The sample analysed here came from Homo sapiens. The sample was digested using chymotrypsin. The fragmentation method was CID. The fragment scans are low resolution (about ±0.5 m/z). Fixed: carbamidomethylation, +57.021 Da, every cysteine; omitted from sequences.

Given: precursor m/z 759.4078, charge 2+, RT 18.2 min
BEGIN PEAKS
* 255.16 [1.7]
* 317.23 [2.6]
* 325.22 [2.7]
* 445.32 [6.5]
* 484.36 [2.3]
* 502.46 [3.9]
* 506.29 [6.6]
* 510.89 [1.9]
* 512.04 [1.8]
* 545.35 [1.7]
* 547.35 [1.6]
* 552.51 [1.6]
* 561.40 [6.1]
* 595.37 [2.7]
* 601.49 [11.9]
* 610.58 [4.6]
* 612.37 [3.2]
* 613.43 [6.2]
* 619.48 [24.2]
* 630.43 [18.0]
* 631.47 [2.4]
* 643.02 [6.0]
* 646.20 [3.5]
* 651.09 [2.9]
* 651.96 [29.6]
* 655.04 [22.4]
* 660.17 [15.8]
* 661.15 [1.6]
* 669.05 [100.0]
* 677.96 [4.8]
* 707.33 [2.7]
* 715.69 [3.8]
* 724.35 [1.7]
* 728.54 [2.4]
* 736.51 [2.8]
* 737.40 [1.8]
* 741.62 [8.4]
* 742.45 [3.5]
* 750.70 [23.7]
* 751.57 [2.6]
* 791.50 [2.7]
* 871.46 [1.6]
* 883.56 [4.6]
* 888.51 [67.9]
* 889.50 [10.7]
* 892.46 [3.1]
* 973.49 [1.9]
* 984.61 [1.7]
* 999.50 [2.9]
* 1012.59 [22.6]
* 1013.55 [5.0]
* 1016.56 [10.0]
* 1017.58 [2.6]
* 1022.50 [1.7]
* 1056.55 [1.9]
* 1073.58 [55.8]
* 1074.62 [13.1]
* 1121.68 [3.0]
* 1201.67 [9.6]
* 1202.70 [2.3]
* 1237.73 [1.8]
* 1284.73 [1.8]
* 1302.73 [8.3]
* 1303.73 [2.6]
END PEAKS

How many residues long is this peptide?
It has 13 residues.

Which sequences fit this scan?
SKTKGQPREPQVY
P(correct): 99%

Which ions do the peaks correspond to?
b3 317.23, b4 445.32, b5-H2O 484.36, b5 502.46, y4 506.29, y10++ 601.49, b6-H2O 612.37, b6-NH3 613.43, b11++ 619.48, b6 630.43, b6 isotope 631.47, y11++ 651.96, b12++ 669.05, prec-H2O++ 750.70, y6 791.50, b8 883.56, y7 888.51, y7 isotope 889.50, y8-NH3 999.50, b9 1012.59, b9 isotope 1013.55, y8 1016.56, y8 isotope 1017.58, y9 1073.58, y9 isotope 1074.62, y10 1201.67, y10 isotope 1202.70, b11 1237.73, y11-H2O 1284.73, y11 1302.73, y11 isotope 1303.73